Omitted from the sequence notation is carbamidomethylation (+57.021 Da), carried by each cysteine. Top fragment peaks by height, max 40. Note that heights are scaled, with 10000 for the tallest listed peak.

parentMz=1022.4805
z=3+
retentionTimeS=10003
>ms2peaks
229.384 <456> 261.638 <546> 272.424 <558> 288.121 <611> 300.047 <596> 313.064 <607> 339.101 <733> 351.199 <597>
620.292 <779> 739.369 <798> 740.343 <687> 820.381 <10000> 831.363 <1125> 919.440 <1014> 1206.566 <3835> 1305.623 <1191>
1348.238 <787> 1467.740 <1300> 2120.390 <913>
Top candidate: FASTMEFVEDYLNNVVSEAVPFANDEK
Probability correct: 60%
Runners-up: something unlisted [40%]
Fragment ions:
820.381 → y7
1206.566 → y11
1305.623 → y12
919.440 → y8
288.121 → internal SEA

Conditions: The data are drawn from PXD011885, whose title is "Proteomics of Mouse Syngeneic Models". Organism: Mus musculus. Experimental condition: strain: A20; tumor type: B cell lymphoma; extract: membrane-enriched fraction. The protease here was trypsin. Instrument = Q Exactive; fragmentation = HCD.